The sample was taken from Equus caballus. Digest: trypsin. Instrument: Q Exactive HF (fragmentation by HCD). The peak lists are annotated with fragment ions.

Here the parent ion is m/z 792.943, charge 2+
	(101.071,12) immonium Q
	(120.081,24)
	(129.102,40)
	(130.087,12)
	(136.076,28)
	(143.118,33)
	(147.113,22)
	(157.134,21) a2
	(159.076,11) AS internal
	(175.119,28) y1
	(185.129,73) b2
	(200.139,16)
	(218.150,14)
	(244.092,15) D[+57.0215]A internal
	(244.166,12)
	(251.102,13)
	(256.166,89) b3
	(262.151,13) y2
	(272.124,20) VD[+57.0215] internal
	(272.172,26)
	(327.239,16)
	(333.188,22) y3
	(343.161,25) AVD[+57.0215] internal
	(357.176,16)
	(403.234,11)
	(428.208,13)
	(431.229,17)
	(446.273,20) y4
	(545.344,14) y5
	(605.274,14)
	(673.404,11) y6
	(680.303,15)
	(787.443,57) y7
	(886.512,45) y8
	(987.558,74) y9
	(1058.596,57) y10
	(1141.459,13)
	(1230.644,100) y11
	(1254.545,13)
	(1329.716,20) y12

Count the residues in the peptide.
15 amino acid residues.

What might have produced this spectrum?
{"LAAVD[+57.0215]ATVNQVLASR": "90%"}

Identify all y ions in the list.
y1, y2, y3, y4, y5, y6, y7, y8, y9, y10, y11 and y12.

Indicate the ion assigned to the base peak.
mz=1230.644; ion=y11; description=the last 11 residues (DATVNQVLASR), charge 1+